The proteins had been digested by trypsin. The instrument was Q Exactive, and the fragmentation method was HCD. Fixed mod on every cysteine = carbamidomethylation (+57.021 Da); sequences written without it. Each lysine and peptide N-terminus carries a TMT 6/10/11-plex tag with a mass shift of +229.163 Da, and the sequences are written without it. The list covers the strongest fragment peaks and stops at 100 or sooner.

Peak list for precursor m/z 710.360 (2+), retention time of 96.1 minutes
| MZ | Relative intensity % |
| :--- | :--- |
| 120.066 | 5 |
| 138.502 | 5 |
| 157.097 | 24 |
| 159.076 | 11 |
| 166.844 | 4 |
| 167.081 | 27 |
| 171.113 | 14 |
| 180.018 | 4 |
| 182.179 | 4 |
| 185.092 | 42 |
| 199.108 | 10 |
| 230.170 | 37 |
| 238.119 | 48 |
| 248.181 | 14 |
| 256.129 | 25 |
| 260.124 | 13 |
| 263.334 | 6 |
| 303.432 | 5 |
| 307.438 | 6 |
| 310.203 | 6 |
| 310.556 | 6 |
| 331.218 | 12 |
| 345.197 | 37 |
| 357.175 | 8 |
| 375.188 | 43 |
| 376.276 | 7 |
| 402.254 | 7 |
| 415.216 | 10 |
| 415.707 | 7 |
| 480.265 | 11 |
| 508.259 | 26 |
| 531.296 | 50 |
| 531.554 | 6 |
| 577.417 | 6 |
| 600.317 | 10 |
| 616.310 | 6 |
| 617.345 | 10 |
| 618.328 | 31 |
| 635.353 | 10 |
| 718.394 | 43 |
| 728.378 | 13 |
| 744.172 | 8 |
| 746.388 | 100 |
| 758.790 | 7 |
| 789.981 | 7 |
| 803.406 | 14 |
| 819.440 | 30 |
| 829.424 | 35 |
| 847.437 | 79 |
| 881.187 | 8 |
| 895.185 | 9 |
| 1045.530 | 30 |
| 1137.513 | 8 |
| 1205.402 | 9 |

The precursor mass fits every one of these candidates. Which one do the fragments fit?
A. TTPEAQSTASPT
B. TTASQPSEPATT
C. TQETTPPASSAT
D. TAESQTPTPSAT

D - TAESQTPTPSAT.

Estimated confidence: 99%
Assigned peaks: 120.066 [y1]; 157.097 [int PS-CO]; 159.076 [int SA]; 167.081 [int PS-H2O]; 171.113 [int TP-CO]; 185.092 [int PS]; 199.108 [int TP]; 230.170 [tag ion]; 238.119 [int PSA-H2O]; 256.129 [int PSA]; 260.124 [y3-H2O]; 331.218 [b1]; 357.175 [y4-H2O]; 375.188 [y4]; 402.254 [b2]; 531.296 [b3]; 600.317 [b4-H2O]; 618.328 [b4]; 718.394 [a5]; 728.378 [b5-H2O]; 746.388 [b5]; 819.440 [a6]; 829.424 [b6-H2O]; 847.437 [b6]; 1045.530 [b8]